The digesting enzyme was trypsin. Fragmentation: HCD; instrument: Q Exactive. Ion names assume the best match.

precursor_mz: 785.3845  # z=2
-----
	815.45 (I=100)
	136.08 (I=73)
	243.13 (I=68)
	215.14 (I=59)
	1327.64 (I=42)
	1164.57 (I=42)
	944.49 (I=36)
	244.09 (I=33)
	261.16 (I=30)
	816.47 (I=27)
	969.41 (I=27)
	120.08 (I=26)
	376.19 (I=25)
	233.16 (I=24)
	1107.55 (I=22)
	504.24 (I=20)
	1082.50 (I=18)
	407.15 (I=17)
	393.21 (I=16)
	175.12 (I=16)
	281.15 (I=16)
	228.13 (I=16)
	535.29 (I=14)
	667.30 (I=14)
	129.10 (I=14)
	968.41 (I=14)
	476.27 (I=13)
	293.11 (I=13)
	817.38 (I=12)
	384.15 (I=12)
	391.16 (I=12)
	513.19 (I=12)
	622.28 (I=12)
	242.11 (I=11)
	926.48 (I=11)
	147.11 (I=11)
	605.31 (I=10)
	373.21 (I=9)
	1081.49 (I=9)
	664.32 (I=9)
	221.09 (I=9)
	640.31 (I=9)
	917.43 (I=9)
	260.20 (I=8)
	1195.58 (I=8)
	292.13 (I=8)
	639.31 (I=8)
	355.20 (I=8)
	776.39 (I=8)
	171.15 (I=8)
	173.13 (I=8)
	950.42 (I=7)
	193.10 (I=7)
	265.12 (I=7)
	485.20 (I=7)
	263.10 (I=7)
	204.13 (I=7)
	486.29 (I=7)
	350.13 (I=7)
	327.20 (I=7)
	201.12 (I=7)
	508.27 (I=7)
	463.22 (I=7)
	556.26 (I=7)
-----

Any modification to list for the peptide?
None to report.

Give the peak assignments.
147.11 is y1+ +K, 260.20 is y2+ +L, 476.27 is y4+ +SE, 605.31 is y5+ +E, 815.45 is y7+ +PI, 944.49 is y8+ +E, 1107.55 is y9+ +Y, 1164.57 is y10+ +G, 1327.64 is y11+ +Y, 664.32 is y11++, 243.13 is b2+ +LE, 463.22 is b4+ +YG, 129.10 is y1-H2O+, 926.48 is y8-H2O+, 215.14 is a2+, 193.10 is internal YG-CO, 221.09 is internal YG, 265.12 is internal EY-CO, 293.11 is internal EY, 350.13 is internal EYG, 384.15 is internal YGY, 513.19 is internal EYGY, 556.26 is internal PIESE, 136.08 is imm Y

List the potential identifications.
#1 LEYGYEPIESELK: 0.99

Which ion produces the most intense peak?
m/z 815.45 is identified as y7+, representing the last 7 residues (PIESELK), charge 1+.

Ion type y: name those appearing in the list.
y1, y2, y4, y5, y7, y8, y9, y10 and y11.

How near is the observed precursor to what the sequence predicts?
Against the calculated m/z of 785.3878, the error is -4.2 ppm.